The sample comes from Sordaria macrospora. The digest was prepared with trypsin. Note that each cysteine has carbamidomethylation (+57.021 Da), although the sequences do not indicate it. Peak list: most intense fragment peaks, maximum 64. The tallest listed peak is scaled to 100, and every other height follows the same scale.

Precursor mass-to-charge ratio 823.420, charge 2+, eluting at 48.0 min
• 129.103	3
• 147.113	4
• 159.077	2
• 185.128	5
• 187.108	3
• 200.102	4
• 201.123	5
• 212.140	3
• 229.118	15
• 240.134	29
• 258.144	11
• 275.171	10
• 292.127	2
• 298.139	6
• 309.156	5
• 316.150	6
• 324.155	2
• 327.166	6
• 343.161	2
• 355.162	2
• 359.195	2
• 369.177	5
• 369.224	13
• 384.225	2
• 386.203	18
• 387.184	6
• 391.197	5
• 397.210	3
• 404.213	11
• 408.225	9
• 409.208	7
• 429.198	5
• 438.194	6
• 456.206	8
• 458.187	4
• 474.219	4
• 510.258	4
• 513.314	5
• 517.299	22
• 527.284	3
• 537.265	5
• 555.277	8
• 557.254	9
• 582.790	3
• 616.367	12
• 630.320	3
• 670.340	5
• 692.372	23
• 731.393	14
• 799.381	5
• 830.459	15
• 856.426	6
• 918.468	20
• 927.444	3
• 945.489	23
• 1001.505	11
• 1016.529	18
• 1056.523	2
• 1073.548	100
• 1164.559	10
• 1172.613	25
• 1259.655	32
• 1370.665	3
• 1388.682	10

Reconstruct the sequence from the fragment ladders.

Charge 2+ and m/z 823.420 put the neutral mass of the precursor at 1644.825 Da.

y ions: C-terminus first, starting mass water plus a proton (19.018):
y1 147.113: +128.095 = K
y2 275.171: +128.058 = Q
y3 404.213: +129.042 = E
y4 517.299: +113.086 = L/I
y5 616.367: +99.068 = V
y6 731.393: +115.026 = D
y7 830.459: +99.066 = V
y8 945.489: +115.030 = D
y9 1016.529: +71.040 = A
y10 1073.548: +57.019 = G
y11 1172.613: +99.065 = V
y12 1259.655: +87.042 = S
y13 1388.682: +129.027 = E
Gap between the last y ion and the whole peptide (MH+): 257.15 = possibly E + K, or R + T

b ions in order from the N-terminus, measured from a proton (1.007):
b2 159.077: +158.070 = possibly A + S, or G + T
b3 258.144: +99.067 = V
b4 387.184: +129.040 = E
b5 474.219: +87.035 = S

Sequence with mass gaps: <158.070>VESVGADVDVLEQK. L is written for L/I.

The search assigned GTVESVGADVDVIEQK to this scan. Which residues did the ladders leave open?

Gap 158.070 -> GT (158.069)
The peptide's calculated mass is 1644.821 Da.

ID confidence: 0.99
Peak annotations: 129.103 (y1-18), 147.113 (y1), 159.077 (b2), 187.108 (int(SV)), 201.123 (int(TV)), 229.118 (int(VE)), 240.134 (b3-18), 258.144 (b3), 275.171 (y2), 298.139 (int(VES-18)), 316.150 (int(VES)), 343.161 (int(VGAD)), 359.195 (a4), 369.177 (b4-18), 386.203 (y3-18), 387.184 (b4), 404.213 (y3), 429.198 (int(DVDV)), 456.206 (b5-18), 474.219 (b5), 517.299 (y4), 555.277 (b6-18), 616.367 (y5), 731.393 (y6), 830.459 (y7), 945.489 (y8), 1016.529 (y9), 1056.523 (y10-17), 1073.548 (y10), 1172.613 (y11), 1259.655 (y12), 1370.665 (y13-18), 1388.682 (y13)